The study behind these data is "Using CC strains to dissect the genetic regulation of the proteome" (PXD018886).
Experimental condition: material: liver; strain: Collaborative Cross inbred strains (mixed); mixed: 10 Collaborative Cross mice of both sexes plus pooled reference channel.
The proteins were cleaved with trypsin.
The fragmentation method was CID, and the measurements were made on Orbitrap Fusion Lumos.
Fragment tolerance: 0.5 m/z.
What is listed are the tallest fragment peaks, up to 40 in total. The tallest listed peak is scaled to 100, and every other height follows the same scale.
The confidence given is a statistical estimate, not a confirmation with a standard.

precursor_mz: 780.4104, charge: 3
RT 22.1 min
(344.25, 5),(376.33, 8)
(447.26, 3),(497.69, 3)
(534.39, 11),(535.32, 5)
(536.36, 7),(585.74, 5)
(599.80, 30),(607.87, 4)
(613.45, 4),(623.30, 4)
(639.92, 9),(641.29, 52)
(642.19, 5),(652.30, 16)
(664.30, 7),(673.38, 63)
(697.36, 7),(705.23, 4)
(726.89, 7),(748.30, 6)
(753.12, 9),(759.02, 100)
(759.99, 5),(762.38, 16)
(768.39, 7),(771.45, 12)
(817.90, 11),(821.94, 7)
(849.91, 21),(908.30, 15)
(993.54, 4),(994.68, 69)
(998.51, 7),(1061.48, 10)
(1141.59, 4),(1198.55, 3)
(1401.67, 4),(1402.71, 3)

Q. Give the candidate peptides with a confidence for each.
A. [TMT6plex]-NPSLPPPEHM[Oxidation]PEAYSAK[TMT6plex]
Confidence in the match: firm

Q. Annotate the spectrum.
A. b1 at 344.25 | y1 at 376.33 | y2 at 447.26 | y7^2+ at 497.69 | y3 at 534.39 | y3 13C at 535.32 | b9^2+ at 599.80 | a4 at 613.45 | b4-H2O at 623.30 | y9^2+ at 639.92 | b4 at 641.29 | b4 13C at 642.19 | b10-H2O^2+ at 664.30 | b10^2+ at 673.38 | y4 at 697.36 | y11^2+ at 753.12 | y5 at 768.39 | b13^2+ at 821.94 | y13^2+ at 849.91 | y7 at 994.68 | y16^2+ at 998.51 | b8 at 1061.48 | y8 at 1141.59 | b9 at 1198.55

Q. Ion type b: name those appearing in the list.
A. b1, b4, b8, b9, b10 and b13.